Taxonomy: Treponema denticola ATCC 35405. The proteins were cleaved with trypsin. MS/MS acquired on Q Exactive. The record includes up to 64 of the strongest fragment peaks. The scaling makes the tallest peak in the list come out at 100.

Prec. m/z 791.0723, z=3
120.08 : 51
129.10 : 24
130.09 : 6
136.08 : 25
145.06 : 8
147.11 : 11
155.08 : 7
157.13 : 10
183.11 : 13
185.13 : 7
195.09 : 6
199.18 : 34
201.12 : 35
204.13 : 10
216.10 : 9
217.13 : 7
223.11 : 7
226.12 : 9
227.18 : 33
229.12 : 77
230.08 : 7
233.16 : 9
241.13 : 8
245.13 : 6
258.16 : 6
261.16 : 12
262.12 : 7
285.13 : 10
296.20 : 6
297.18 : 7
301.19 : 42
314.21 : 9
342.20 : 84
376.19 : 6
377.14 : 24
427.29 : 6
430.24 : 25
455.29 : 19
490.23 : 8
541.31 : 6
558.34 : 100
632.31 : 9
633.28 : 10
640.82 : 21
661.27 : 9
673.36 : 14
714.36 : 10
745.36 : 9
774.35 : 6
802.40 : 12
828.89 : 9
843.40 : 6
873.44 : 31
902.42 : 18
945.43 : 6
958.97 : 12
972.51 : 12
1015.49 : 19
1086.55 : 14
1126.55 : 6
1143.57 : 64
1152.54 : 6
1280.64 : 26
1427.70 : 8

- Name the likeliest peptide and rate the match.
  IDILLFNDFHGNVAEDTRPGK (prob. 99%)

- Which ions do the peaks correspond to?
  120.08 is imm F, 129.10 is y1-H2O, 130.09 is y1-NH3, 147.11 is y1, 155.08 is int. PG, 195.09 is int. HG, 199.18 is int. IL-CO, 201.12 is a2, 204.13 is y2, 227.18 is int. IL, 229.12 is b2, 230.08 is int. ND, 233.16 is int. LF-CO, 258.16 is int. TR, 261.16 is int. LF, 262.12 is int. FN, 285.13 is int. FH, 301.19 is y3, 314.21 is a3, 342.20 is b3, 377.14 is int. FND, 427.29 is a4, 455.29 is b4, 490.23 is int. LFND, 541.31 is y5-NH3, 558.34 is y5, 632.31 is y12-NH3++, 640.82 is y12++, 673.36 is y6, 714.36 is y13++, 802.40 is y7, 828.89 is y15++, 873.44 is y8, 902.42 is y16++, 958.97 is y17++, 972.51 is y9, 1086.55 is y10, 1126.55 is y11-NH3, 1143.57 is y11, 1280.64 is y12, 1427.70 is y13

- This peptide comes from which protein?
  5'-nucleotidase family protein (TDE_2257, Q73KG1), residues 49 to 69.

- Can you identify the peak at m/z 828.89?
  That's y15++ at m/z 828.89, in other words the last 15 residues (NDFHGNVAEDTRPGK), charge 2+.

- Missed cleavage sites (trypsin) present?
  No missed cleavages.

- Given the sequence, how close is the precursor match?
  The calculated m/z equals 791.0729; accordingly, the error equals -0.7 ppm.